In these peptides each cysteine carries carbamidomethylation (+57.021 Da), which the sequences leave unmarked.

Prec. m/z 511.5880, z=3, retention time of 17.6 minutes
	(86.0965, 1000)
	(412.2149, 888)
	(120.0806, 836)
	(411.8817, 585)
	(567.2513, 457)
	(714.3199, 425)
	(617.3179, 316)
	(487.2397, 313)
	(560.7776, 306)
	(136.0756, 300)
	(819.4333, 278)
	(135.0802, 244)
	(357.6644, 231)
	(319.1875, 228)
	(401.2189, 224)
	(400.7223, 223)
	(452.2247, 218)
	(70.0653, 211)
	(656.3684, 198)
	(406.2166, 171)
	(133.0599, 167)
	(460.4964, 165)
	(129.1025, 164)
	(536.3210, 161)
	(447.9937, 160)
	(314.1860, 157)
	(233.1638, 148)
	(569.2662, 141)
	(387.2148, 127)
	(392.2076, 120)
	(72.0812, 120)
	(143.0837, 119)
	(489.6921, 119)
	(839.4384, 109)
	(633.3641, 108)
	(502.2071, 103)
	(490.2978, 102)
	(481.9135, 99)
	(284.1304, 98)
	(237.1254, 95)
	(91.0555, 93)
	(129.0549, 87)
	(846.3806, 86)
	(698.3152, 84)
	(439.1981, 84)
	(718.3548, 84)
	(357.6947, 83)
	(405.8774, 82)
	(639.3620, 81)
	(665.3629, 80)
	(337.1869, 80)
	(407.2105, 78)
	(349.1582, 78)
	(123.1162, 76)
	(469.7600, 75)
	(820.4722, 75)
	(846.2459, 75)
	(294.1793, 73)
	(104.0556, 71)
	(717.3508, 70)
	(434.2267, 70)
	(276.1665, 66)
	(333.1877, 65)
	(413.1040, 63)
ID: VIRADTYFDNYR
Match probability: 90%
Calculated mass: 1531.7419 Da; Precursor error: +0.1 ppm; Backbone bonds with an ion: 5 of 11; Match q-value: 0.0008; Residues whose order the peaks leave open: I2-T6, N10-R12
Annotation:
- 452.22: y3
- 567.25: y4
- 284.13: y4++
- 714.32: y5
- 357.66: y5++
- 439.20: y6++
- 717.35: y11++
- 656.37: b6
- 819.43: b7
- 401.22: b7-H2O++
- 72.08: imm(V)
- 86.10: imm(L/I)
- 120.08: imm(F)
- 136.08: imm(Y)

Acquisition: Protein cleavage by trypsin. Tandem mass spectra were obtained by CID.